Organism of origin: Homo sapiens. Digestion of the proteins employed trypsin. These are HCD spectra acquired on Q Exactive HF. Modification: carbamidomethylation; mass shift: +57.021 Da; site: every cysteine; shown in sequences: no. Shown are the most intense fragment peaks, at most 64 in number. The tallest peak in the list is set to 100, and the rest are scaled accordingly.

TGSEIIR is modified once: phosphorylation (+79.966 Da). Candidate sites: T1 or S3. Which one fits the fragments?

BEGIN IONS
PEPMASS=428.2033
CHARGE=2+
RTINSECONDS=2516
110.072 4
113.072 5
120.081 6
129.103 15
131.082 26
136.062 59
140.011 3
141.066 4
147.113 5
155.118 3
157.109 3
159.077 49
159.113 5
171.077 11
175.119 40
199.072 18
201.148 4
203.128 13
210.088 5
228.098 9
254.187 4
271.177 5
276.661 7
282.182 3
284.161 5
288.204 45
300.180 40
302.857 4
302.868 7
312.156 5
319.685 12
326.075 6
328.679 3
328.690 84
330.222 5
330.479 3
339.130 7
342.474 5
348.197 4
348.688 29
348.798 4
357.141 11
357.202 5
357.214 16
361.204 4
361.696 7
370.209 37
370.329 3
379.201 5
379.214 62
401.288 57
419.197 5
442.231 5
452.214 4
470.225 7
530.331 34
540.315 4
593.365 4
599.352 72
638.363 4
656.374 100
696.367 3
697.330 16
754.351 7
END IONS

Looking at b2 at 159.077, y5 at 697.330 and y6 at 754.351, the match is with S3, not with T1. S3 bears the modification, and the peptide is TGS[+79.9663]EIIR.

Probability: 0.99
Peak assignments:
ion	m/z
y1	175.119
y2	288.204
y3	401.288
y4	530.331
y5	697.330
y6	754.351
b2	159.077
b3	326.075
y1-H2O	157.109
y2-NH3	271.177
y5-H3PO4	599.352
y5-H3PO4 2+	300.180
y6-H3PO4	656.374
y6-H3PO4 2+	328.690
b2-H2O	141.066
b3-H3PO4	228.098
b4-H3PO4	357.141
b5-H3PO4	470.225
a2	131.082
precursor-H3PO4 2+	379.214
precursor-H2O 2+	419.197